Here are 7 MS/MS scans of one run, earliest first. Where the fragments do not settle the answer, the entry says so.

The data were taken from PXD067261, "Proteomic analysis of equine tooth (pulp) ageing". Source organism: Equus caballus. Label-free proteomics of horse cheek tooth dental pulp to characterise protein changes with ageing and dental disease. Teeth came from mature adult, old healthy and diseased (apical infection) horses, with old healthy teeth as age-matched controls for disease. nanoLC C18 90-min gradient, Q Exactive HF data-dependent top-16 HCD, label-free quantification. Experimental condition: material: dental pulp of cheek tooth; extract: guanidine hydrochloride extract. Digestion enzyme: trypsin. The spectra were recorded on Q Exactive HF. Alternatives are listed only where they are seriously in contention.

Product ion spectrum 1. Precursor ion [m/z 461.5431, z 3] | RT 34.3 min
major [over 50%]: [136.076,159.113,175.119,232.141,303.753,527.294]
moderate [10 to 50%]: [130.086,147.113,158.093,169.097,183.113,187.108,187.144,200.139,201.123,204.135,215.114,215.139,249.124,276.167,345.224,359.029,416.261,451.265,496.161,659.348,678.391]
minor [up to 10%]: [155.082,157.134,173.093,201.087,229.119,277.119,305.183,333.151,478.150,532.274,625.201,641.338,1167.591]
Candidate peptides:
1. VNEEEVGGEALGR + an aluminium ion in place of three protons (+23.958 Da) (site open)	0.90
Peak identities:
| m/z | ion |
|---|---|
| 175.119 | y1 |
| 232.141 | y2 |
| 527.294 | y5-H2O |
| 416.261 | y4 |
| 659.348 | y7 |
| 496.161 | b4 |
| 345.224 | y3 |
| 158.093 | y1-NH3 |
| 215.114 | y2-NH3 |
| 625.201 | b5 |
| 641.338 | y7-H2O |
| 478.150 | b4-H2O |

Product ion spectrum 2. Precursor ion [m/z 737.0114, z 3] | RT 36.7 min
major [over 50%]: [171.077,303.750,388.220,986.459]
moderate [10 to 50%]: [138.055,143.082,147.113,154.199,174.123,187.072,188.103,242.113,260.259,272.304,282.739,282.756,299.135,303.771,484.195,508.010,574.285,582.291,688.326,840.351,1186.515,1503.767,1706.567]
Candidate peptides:
1. GEVGPP[+15.9949]GPAGFP[+15.9949]GAP[+15.9949]GQNGEP[+15.9949]GAK	0.30
Peak identities:
| m/z | ion |
|---|---|
| 388.220 | y4 |
| 986.459 | y10 |
| 242.113 | P[+15.9949]GA internal |
| 299.135 | P[+15.9949]GQ internal |
| 147.113 | y1 |
| 574.285 | y6 |
| 688.326 | y7 |
| 187.072 | b2 |

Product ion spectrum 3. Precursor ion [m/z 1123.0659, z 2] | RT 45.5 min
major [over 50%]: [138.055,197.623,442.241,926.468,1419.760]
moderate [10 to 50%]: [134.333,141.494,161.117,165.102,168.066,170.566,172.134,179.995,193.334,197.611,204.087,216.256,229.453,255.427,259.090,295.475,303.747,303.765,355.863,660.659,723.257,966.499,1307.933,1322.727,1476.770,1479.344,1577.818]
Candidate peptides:
1. GAQGPP[+15.9949]GSTGPP[+15.9949]GLIGEQGIP[+15.9949]GPR	0.35
Peak identities:
| m/z | ion |
|---|---|
| 442.241 | y4 |
| 926.468 | y9 |
| 1419.760 | y14 |
| 1577.818 | y16 |
| 966.499 | y20++ |
| 1476.770 | y15 |
| 1322.727 | y13 |

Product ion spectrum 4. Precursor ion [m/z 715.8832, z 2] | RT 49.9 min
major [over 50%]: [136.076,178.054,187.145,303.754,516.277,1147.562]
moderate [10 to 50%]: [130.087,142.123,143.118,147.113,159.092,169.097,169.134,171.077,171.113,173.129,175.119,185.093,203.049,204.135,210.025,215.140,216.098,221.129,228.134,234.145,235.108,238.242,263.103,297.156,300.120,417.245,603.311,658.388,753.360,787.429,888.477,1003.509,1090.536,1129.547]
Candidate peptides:
1. LGLGSDTELQIER	0.90
Intensity explained: 36% | Bonds covered: 9 of 12 | Cleavage: one end was not made by the enzyme
Peak identities:
| m/z | ion |
|---|---|
| 1147.562 | y10 |
| 888.477 | y7 |
| 143.118 | a2 |
| 171.113 | b2 |
| 175.119 | y1 |
| 658.388 | y5 |
| 1003.509 | y8 |
| 1090.536 | y9 |
| 787.429 | y6 |
| 417.245 | y3 |
| 228.134 | GLG internal |
| 1129.547 | y10-H2O |

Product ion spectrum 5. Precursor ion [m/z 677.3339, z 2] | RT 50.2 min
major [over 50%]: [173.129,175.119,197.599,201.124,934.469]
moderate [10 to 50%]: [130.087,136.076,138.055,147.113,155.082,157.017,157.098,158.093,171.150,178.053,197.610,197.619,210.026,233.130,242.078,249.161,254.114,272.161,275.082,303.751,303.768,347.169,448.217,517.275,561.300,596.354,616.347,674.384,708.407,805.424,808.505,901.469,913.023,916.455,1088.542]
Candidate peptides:
1. SLAM[+15.9949]EMILTGDR isolated at M+1	0.99
Intensity explained: 52% | Bonds covered: 9 of 11
Peak identities:
| m/z | ion |
|---|---|
| 173.129 | a2 |
| 175.119 | y1 |
| 934.469 | y8 |
| 201.124 | b2 |
| 561.300 | y5 |
| 805.424 | y7 |
| 674.384 | y6 |
| 272.161 | b3 |
| 1088.542 | y10-CH4SO |
| 448.217 | y4 |
| 158.093 | y1-NH3 |
| 347.169 | y3 |
| 916.455 | y8-H2O |

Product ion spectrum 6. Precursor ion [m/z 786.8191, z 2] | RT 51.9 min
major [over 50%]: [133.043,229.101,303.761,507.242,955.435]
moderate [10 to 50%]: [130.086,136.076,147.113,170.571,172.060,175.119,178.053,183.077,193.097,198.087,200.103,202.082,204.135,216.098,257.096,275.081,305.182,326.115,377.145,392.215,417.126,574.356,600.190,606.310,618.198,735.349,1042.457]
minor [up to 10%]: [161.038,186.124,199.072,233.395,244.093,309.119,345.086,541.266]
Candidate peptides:
1. C[+39.9949]IC[+57.0215]NSGYEVDSTGK	0.75
Peak identities:
| m/z | ion |
|---|---|
| 133.043 | imm(C(cam)) |
| 229.101 | a2 |
| 507.242 | y5 |
| 955.435 | y9 |
| 735.349 | y7 |
| 136.076 | imm(Y) |
| 275.081 | C[+57.0215]N internal |
| 392.215 | y4 |
| 305.182 | y3 |
| 204.135 | y2 |
| 147.113 | y1 |
| 417.126 | b3 |
| 606.310 | y6 |
| 130.086 | y1-NH3 |
| 600.190 | b5-H2O |
| 257.096 | b2 |
| 202.082 | NS internal |
| 618.198 | b5 |
| 186.124 | y2-H2O |

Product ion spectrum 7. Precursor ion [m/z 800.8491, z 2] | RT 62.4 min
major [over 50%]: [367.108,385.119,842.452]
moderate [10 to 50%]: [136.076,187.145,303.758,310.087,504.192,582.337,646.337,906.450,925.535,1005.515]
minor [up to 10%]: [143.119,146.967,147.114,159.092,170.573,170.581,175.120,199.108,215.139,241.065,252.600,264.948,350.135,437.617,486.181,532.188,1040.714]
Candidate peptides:
1. C[+39.9949]PSGFYPYPM[+15.9949]QVR	0.45
2. C[+39.9949]PSGFYPYP[+15.9949]MQVR	0.20
Peak identities (best match):
| m/z | ion |
|---|---|
| 367.108 | b4-H2O |
| 842.452 | y7-CH4SO |
| 385.119 | b4 |
| 310.087 | b3-H2O |
| 136.076 | imm(Y) |
| 504.192 | a5 |
| 582.337 | y5-CH4SO |
| 906.450 | y7 |
| 1005.515 | y8-CH4SO |
| 646.337 | y5 |
| 175.120 | y1 |
| 532.188 | b5 |
| 241.065 | b2 |